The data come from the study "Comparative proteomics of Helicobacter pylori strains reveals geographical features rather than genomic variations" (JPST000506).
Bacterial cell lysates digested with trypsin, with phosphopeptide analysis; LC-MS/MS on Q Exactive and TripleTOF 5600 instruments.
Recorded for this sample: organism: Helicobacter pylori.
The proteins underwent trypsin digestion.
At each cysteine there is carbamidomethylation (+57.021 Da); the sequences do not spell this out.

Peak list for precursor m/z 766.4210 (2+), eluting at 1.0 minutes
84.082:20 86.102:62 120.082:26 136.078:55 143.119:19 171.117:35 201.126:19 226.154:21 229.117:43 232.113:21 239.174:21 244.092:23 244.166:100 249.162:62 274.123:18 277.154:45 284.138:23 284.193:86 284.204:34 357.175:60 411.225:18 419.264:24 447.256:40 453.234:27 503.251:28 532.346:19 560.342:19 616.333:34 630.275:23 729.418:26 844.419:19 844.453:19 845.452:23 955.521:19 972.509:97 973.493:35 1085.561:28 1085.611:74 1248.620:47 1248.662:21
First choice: GLLYLQDILCVPK
Estimated confidence: secure, 99%
PTMs: only the fixed ones
Elemental formula: C71H118N16O19S
Mass error: -13.4 ppm
Matched intensity: 60%
Bonds covered: 7 of 12
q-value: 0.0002
Precursor neutral mass: 1530.827 Da
Order not shown by the fragments: G1-L3, C10-V11, P12-K13
Labelled peaks:
84.082 20 unassigned
86.102 62 unassigned
120.082 26 unassigned
136.078 55 imm Y
143.119 19 a2
171.117 35 unassigned
201.126 19 unassigned
226.154 21 y2-H2O
229.117 43 internal DI
232.113 21 unassigned
239.174 21 unassigned
244.092 23 internal QD
244.166 100 y2
249.162 62 unassigned
274.123 18 unassigned
277.154 45 internal LY
284.138 23 unassigned
284.193 86 b3
284.204 34 unassigned
357.175 60 internal LQD
411.225 18 unassigned
419.264 24 a4
447.256 40 b4
453.234 27 unassigned
503.251 28 y4
532.346 19 a5
560.342 19 b5
616.333 34 y10-NH3(2+)
630.275 23 unassigned
729.418 26 y6
844.419 19 unassigned
844.453 19 y7
845.452 23 unassigned
955.521 19 unassigned
972.509 97 y8
973.493 35 unassigned
1085.561 28 unassigned
1085.611 74 y9
1248.620 47 unassigned
1248.662 21 y10